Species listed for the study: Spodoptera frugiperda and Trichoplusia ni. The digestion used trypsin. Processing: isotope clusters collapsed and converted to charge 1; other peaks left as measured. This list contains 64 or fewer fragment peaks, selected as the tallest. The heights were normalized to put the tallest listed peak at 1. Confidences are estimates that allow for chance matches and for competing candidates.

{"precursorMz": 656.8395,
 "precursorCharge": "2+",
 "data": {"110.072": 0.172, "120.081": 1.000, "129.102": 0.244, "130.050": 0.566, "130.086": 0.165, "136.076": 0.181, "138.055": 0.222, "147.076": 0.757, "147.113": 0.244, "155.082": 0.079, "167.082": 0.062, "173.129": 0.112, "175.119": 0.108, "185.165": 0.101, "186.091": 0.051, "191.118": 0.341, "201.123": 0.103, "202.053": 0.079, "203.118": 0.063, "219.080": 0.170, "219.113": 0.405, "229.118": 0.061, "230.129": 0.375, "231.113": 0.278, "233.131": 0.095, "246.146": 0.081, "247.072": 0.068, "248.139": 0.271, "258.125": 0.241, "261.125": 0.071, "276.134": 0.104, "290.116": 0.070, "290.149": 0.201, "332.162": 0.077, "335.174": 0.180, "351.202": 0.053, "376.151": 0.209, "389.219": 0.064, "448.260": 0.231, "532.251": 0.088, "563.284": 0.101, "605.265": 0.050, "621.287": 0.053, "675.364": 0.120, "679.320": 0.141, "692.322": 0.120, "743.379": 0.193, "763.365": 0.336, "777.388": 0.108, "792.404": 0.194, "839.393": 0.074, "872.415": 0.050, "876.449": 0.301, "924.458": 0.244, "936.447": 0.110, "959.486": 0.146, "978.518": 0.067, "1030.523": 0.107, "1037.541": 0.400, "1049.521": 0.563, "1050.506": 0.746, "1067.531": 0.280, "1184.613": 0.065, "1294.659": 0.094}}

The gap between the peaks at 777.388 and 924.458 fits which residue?
A residue mass of 147.068, that of phenylalanine (F), matches the observed gap of 147.070.

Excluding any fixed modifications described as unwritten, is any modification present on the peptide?
No modifications to list.

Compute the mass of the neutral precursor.
1311.664 Da, the result of (m/z minus 1.00728) times 2.

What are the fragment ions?
y1 at 147.076 | y2 at 246.146 | y5 at 621.287 | y6 at 777.388 | y7 at 924.458 | y8 at 1037.541 | y9 at 1184.613 | b2 at 276.134 | b3 at 389.219 | b8 at 1067.531 | y1-NH3 at 130.050 | y2-NH3 at 229.118 | b2-H2O at 258.125 | b5-NH3 at 675.364 | b8-H2O at 1049.521 | b8-NH3 at 1050.506 | a2 at 248.139 | int. PY-CO at 233.131 | int. PY at 261.125 | int. PYD at 376.151 | int. RPYD at 532.251 | F immonium at 120.081 | Y immonium at 136.076

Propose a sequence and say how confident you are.
QFLFRPYDVQ (prob. 99%)

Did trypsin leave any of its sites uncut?
No missed sites.

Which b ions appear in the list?
b2, b3 and b8.